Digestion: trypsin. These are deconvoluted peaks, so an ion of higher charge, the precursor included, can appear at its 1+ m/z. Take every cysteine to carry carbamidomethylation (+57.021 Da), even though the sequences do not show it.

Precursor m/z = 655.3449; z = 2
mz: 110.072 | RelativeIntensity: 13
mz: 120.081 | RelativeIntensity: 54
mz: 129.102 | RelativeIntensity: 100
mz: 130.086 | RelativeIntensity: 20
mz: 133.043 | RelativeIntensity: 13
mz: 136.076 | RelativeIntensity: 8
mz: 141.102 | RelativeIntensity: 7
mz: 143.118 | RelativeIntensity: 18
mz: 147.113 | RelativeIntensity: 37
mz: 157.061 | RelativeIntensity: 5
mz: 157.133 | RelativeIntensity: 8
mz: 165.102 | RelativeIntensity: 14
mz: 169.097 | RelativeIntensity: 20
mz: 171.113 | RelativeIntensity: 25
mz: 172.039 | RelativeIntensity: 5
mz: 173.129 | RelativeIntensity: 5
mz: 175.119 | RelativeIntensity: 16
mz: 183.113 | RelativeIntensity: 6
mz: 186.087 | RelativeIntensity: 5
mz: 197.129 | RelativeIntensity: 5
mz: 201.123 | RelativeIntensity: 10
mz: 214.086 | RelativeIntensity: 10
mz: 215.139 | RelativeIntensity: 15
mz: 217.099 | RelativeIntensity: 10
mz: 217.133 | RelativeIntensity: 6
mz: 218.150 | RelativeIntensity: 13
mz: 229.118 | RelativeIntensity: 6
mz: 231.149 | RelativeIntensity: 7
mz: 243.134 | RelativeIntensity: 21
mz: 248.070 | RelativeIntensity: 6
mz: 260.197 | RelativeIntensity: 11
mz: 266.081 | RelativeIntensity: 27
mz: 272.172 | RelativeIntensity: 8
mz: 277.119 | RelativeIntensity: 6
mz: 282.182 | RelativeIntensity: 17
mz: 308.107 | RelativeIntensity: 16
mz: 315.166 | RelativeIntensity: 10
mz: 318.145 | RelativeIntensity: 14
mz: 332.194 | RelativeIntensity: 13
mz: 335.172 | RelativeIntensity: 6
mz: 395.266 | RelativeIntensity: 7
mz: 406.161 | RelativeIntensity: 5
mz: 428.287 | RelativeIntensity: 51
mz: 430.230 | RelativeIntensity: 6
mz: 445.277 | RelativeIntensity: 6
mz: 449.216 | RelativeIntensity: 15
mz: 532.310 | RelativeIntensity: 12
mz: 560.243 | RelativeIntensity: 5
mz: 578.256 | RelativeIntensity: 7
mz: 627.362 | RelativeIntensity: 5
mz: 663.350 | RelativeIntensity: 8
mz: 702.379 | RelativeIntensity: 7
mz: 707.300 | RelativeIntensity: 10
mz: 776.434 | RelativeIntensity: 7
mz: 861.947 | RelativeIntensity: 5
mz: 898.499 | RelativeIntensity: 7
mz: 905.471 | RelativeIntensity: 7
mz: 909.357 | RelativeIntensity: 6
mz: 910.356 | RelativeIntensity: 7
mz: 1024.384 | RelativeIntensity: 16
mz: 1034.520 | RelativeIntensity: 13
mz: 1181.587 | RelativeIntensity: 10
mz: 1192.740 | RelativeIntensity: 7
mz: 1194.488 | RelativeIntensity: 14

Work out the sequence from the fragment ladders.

With m/z 655.3449 and charge 2+, the precursor has a neutral mass of 1308.675 Da.

y series, read from the C-terminus, beginning at water plus a proton (19.018):
y1 147.113: +128.095 = K
y2 218.150: +71.037 = A
y3 332.194: +114.044 = N
y4 445.277: +113.083 = L/I
y5 532.310: +87.033 = S
y6 663.350: +131.040 = M
y7 776.434: +113.084 = L/I
y8 905.471: +129.037 = E
y9 1034.520: +129.049 = E
y10 1181.587: +147.067 = F
The last y ion falls 128.10 short of MH+, which corresponds to K

The matching sequence is KFEELMSLNAK, which has a calculated mass of 1308.675 Da. Caveat: nothing in these steps tells L from I.

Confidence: 99%
Identified fragments: 147.113 is y1, 218.150 is y2, 332.194 is y3, 445.277 is y4, 532.310 is y5, 663.350 is y6, 776.434 is y7, 905.471 is y8, 1034.520 is y9, 1181.587 is y10, 129.102 is y1-H2O, 130.086 is y1-NH3, 201.123 is y2-NH3, 315.166 is y3-NH3, 406.161 is int(FEE), 120.081 is imm. F